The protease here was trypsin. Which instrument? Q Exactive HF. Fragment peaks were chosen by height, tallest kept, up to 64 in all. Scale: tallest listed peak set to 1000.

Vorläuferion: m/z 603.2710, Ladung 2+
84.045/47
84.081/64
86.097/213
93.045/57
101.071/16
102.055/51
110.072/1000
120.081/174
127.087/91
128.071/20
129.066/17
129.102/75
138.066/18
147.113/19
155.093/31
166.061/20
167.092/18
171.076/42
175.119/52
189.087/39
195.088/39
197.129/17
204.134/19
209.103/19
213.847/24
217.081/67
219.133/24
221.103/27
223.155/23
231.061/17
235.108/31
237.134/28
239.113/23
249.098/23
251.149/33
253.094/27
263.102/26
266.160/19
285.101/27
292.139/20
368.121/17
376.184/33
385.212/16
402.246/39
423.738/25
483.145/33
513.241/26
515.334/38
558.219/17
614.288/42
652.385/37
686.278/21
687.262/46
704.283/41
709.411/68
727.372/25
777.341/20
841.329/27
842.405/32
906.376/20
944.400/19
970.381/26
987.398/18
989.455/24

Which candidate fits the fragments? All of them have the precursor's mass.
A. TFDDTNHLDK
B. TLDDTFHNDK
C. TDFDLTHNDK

C, that is, TDFDLTHNDK. Ion matches (b and y): 4 for A, 4 for B and 9 for C.

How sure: high
Fragment ions:
- Imm-K-NH3, 84.081
- Imm-L/I, 86.097
- Imm-H, 110.072
- Imm-F, 120.081
- y1-H2O, 129.102
- y1, 147.113
- a2, 189.087
- b2, 217.081
- internal TH-H2O, 221.103
- internal DF-CO, 235.108
- internal TH, 239.113
- internal DF, 263.102
- y3, 376.184
- y4, 513.241
- y5, 614.288
- y6, 727.372
- y7, 842.405
- b8, 944.400
- y8, 989.455